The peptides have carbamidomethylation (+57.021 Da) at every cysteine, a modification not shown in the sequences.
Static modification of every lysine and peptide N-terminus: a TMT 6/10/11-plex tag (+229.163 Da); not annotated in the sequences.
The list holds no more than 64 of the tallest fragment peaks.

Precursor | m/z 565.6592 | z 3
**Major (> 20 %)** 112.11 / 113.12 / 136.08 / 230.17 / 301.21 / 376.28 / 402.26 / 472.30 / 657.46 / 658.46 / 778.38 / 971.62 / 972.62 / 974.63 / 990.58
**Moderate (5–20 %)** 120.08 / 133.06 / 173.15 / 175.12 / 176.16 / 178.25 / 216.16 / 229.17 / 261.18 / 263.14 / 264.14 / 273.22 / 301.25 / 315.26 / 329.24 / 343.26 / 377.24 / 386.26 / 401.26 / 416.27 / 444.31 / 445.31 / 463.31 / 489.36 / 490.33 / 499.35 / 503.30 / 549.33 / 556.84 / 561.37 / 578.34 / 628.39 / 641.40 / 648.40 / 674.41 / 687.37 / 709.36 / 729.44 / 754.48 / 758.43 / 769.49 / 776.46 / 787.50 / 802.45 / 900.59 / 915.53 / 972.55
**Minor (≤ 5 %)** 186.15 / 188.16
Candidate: FLASQQNVDSK (highly likely, 90%)
Modifications: only the fixed ones | Elemental formula: C69[13C]8H125N17[15N]2O23 | Error: +9.0 ppm | Protein: Endolytic murein transglycosylase (mltG, B8FQB6) | Protein positions: 76-86 | Protein's organism: Desulfitobacterium hafniense | Measured neutral mass: 1693.956 Da
Peak identities:
120.08	immonium F
230.17	tag ion
376.28	y1
377.24	b1
463.31	y2
490.33	b2
561.37	b3
578.34	y3
648.40	b4
776.46	b5

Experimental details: The sample was sourced from Desulfitobacterium hafniense DCB-2. Digestion of the proteins employed trypsin. Acquisition: HCD on Orbitrap Fusion Lumos.